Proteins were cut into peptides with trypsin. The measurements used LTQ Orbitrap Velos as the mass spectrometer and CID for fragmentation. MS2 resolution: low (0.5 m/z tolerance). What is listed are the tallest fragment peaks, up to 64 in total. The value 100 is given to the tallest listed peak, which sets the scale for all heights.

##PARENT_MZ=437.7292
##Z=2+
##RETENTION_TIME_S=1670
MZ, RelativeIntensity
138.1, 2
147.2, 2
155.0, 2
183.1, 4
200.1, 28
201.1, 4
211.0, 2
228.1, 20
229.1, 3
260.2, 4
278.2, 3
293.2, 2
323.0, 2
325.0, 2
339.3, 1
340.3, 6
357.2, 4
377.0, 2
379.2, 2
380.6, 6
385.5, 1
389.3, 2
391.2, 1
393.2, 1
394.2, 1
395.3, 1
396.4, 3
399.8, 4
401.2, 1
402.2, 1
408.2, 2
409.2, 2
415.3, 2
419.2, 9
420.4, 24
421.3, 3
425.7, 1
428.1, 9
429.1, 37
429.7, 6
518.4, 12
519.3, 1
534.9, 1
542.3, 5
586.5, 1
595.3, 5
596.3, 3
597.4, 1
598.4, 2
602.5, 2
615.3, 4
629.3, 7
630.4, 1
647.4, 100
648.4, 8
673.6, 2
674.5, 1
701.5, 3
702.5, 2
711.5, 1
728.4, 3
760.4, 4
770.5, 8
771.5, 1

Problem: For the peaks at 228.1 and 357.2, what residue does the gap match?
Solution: Gap: 129.1 | Match: glutamate (E) | Residue mass: 129.0

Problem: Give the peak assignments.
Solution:
260.2 → y2
518.4 → y4
647.4 → y5
760.4 → y6
228.1 → b2
357.2 → b3
615.3 → b5
728.4 → b6
629.3 → y5-H2O
340.3 → b3-NH3
200.1 → a2
429.1 → p-H2O++
519.3 → y4 isotope
630.4 → y5-H2O isotope
648.4 → y5 isotope

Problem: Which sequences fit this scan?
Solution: NLEEELK
Match confidence: very high, 99%

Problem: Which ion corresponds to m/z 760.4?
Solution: Assignment for m/z 760.4: y6, i.e. the last 6 residues (LEEELK), charge 1+.

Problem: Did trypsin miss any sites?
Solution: No, none.

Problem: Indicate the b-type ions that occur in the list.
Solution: b2, b3, b5 and b6.

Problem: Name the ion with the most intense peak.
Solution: m/z 647.4 is due to y5, that is, the last 5 residues (EEELK), charge 1+.